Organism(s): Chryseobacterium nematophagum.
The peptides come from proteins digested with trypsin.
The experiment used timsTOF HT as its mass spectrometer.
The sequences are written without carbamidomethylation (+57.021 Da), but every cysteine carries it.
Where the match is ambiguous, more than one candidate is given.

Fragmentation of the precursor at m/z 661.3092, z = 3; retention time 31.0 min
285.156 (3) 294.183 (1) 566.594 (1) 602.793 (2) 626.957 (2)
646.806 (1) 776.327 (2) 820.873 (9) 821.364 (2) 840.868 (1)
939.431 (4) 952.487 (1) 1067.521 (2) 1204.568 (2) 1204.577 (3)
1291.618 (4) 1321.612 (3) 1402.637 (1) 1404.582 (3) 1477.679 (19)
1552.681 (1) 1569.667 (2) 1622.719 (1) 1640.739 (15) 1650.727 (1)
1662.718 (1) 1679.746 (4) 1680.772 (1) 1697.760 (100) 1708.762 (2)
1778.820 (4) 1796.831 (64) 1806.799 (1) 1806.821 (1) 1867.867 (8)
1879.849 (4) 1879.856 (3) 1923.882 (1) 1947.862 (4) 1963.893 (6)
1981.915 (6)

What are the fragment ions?
ion	m/z
y(2) +FK	294.183
y(7)	952.487
y(8) +D	1067.521
y(9) +H	1204.577
y(9)++	602.793
y(10) +S	1291.618
y(12) +GE	1477.679
y(13) +Y	1640.739
y(13)++	820.873
y(14) +G	1697.760
y(14)+++	566.594
y(15) +V	1796.831
y(16) +A	1867.867
b(3) +NAV	285.156
y(11)-H2O	1402.637
y(13)-H2O	1622.719
y(14)-H2O	1679.746
y(14)-NH3++	840.868
y(15)-H2O	1778.820
prec	1981.915

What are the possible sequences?
NAVGYGESHDEERLMFK, probability 99%